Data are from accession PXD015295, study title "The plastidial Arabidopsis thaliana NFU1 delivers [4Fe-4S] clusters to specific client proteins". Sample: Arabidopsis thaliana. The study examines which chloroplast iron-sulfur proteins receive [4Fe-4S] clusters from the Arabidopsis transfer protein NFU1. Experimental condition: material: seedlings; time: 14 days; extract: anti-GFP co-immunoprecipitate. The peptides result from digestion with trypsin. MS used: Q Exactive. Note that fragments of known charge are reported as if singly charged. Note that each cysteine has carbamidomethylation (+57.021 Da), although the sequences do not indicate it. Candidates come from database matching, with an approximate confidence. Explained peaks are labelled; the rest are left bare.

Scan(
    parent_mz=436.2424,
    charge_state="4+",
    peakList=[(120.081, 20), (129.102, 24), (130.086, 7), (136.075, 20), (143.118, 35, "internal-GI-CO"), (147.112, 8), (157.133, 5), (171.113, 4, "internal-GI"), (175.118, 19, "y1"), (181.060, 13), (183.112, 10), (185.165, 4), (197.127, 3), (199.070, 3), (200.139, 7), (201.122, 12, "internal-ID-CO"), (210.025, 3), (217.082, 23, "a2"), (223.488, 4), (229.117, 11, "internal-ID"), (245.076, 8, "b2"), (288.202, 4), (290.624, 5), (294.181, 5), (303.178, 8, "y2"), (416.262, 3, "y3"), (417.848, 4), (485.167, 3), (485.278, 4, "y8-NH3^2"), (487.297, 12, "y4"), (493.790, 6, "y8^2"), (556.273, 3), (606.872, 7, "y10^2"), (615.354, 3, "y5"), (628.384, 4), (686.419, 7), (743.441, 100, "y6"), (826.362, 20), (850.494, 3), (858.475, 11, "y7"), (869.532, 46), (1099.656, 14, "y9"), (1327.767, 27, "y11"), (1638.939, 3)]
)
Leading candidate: DEGIDLLKDKQALQR, probability 0.99
Monoisotopic mass: 1740.9370 Da
Precursor mass error: +2.0 ppm
Explained intensity: 56%
Bonds covered: 12 of 14
Residues whose order the peaks leave open: D1-E2, G3-I4